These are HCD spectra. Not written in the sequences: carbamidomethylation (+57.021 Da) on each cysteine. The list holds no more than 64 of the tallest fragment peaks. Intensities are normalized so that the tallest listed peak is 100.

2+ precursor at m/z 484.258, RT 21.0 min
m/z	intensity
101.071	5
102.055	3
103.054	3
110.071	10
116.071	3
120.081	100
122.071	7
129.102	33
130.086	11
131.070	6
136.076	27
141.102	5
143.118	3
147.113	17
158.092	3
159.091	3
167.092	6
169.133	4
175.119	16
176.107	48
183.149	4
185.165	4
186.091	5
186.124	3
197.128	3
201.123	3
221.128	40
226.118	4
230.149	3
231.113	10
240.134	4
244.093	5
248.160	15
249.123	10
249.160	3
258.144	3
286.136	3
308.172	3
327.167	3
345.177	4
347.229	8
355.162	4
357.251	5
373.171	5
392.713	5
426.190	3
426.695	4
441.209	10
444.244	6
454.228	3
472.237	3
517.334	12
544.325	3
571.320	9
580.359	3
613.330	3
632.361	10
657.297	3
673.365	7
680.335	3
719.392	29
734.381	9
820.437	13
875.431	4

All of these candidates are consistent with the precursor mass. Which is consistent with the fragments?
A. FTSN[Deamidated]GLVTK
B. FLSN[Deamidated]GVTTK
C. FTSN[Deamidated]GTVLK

A, which is FTSN[Deamidated]GLVTK. A count of matched b and y ions gives 8 for A, 3 for B and 6 for C.

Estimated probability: 0.99
Annotated peaks: 147.113: y1+ +K, 248.160: y2+ +T, 347.229: y3+ +V, 517.334: y5+ +GL, 632.361: y6+ +N[Deamidated], 719.392: y7+ +S, 820.437: y8+ +T, 249.123: b2+ +FT, 129.102: y1-H2O+, 130.086: y1-NH3+, 230.149: y2-H2O+, 308.172: y6-NH3++, 231.113: b2-H2O+, 221.128: a2+, 201.123: internal VT, 373.171: internal SN[Deamidated]GL, 120.081: Imm-F